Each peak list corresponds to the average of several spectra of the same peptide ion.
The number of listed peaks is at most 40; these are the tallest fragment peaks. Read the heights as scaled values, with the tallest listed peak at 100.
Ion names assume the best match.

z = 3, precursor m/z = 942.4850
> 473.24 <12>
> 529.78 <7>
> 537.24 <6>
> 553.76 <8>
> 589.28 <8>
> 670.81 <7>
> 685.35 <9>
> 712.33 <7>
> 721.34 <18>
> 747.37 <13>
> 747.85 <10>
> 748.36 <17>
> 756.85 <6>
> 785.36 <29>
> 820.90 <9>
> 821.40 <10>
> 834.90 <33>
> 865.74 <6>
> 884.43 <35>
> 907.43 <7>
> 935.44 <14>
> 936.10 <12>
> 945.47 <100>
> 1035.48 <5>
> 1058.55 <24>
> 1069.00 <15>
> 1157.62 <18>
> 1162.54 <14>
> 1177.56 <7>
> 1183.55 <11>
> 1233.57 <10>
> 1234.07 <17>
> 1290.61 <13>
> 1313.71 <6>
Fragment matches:
537.24	y4
747.37	y6
945.47	y8
473.24	y8++
1058.55	y9
529.78	y9++
1157.62	y10
1313.71	y12
907.43	b7
1035.48	b8
553.76	b9++
1177.56	b10
589.28	b10++
670.81	b11++
756.85	b13++
785.36	b14++
834.90	b15++
884.43	b16++
712.33	b12-H2O++
747.85	b13-H2O++
748.36	b13-H2O++ iso1
Rank 1: VHQENIWQAAYTAGVVLPTPITTC(cam)R, 0.99
Share of listed intensity explained: 70% | Backbone bonds with an ion: 12 of 24

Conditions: Source species: Zea mays. Fragmentation was carried out by CID.